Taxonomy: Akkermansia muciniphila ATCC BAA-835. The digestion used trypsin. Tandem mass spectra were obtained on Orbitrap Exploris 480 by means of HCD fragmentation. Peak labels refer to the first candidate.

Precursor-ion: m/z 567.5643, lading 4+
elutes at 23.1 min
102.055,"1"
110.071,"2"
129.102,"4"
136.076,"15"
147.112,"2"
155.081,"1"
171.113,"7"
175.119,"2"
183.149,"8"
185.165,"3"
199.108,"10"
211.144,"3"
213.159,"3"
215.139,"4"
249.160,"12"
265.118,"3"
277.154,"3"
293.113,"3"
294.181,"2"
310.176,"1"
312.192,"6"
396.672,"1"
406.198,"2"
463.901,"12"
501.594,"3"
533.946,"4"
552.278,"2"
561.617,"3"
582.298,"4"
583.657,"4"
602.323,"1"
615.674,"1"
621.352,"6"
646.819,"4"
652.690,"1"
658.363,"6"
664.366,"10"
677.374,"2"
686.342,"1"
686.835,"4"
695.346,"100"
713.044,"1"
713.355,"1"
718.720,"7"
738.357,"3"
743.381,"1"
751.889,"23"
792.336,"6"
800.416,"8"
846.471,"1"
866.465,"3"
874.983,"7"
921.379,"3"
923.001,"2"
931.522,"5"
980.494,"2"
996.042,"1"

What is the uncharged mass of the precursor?
2266.228 Da, obtained as 4 × (m/z − 1.00728).

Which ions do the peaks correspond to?
102.06 imm. E | 129.10 y1-18 | 136.08 imm. Y | 147.11 y1 | 249.16 a2 | 277.15 b2 | 310.18 y2 | 406.20 b3 | 552.28 y4 | 583.66 y15^3 | 621.35 y16^3 | 664.37 y17^3 | 718.72 y18^3 | 738.36 y5 | 846.47 y14^2 | 874.98 y15^2 | 931.52 y16^2 | 980.49 y7 | 996.04 y17^2

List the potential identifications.
LYELGGTRKGLVNKWNQYK
Posterior probability: 0.99
Other contenders: none

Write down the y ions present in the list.
y1, y2, y4, y5, y7, y14, y15, y16, y17 and y18.